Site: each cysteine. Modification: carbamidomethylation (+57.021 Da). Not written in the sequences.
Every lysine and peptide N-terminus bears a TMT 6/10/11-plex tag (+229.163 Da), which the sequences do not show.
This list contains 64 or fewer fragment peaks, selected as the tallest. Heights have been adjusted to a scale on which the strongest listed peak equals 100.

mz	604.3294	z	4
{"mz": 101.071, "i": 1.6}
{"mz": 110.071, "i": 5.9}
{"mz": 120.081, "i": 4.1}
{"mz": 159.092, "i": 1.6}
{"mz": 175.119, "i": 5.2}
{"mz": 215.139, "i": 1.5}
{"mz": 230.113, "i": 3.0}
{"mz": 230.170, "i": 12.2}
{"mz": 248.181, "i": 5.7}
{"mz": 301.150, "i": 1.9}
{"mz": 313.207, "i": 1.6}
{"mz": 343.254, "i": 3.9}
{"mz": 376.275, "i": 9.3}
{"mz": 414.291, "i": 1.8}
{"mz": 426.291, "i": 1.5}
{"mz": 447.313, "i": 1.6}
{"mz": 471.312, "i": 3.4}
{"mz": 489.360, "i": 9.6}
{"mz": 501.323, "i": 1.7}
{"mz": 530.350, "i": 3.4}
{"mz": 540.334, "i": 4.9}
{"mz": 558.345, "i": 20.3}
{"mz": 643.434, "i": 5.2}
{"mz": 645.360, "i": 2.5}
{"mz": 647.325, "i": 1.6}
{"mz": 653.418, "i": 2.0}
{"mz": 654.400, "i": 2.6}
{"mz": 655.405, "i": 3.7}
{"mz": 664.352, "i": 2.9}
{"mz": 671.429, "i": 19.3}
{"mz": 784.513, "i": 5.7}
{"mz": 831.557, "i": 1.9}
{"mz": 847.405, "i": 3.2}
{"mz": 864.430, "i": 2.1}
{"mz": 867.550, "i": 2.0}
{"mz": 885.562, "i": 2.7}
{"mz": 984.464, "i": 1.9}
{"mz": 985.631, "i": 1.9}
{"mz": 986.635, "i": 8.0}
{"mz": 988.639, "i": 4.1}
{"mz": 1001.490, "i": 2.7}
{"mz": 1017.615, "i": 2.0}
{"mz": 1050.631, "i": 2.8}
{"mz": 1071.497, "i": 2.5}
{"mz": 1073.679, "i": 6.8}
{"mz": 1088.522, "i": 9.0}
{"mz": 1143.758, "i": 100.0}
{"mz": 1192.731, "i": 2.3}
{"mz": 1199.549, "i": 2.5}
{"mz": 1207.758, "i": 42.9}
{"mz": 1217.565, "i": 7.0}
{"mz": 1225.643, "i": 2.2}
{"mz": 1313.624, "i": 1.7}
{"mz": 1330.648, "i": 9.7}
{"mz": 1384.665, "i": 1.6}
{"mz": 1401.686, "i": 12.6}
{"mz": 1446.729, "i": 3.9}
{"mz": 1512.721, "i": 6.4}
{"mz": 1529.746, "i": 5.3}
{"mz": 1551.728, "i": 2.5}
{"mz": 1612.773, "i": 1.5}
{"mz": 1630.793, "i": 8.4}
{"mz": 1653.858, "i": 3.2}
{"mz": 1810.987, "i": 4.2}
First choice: LAGSLLTQALESHAEGFRER
Conf.: almost certain
Also possible: nothing close
Mods: only the fixed ones
Formula: C102[13C]4H173N30[15N]O33
Calculated monoisotopic mass: 2413.2917 Da
Intensity explained: 45%
Source protein: Mannosyl-oligosaccharide glucosidase (MOGS, Q13724)
Organism: Homo sapiens
Assignments: 558.35 (b4); 671.43 (b5); 1401.69 (y12); 230.17 (intact tag); 1330.65 (y11); 1088.52 (y9); 1630.79 (y14); 1217.57 (y10); 1512.72 (y13-NH3); 110.07 (immonium H); 784.51 (b6); 1529.75 (y13); 175.12 (y1); 643.43 (a5); 540.33 (b4-H2O); 120.08 (immonium F); 343.25 (b1); 530.35 (a4); 471.31 (b3); 847.41 (y7-NH3); 664.35 (y5); 1001.49 (y8); 885.56 (b7); 1071.50 (y9-NH3); 1199.55 (y10-H2O); 864.43 (y7); 653.42 (b5-H2O); 867.55 (b7-H2O); 301.15 (int TQA); 984.46 (y8-NH3); 414.29 (b2); 1313.62 (y11-NH3); 101.07 (immonium Q); 1384.67 (y12-NH3); 647.33 (y5-NH3); 1612.77 (y14-H2O)

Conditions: The sample derives from Homo sapiens. For digestion, trypsin was used. Recorded on Q Exactive HF-X. The peak lists were processed by MaxQuant, which moves fragments of known charge to their 1+ m/z.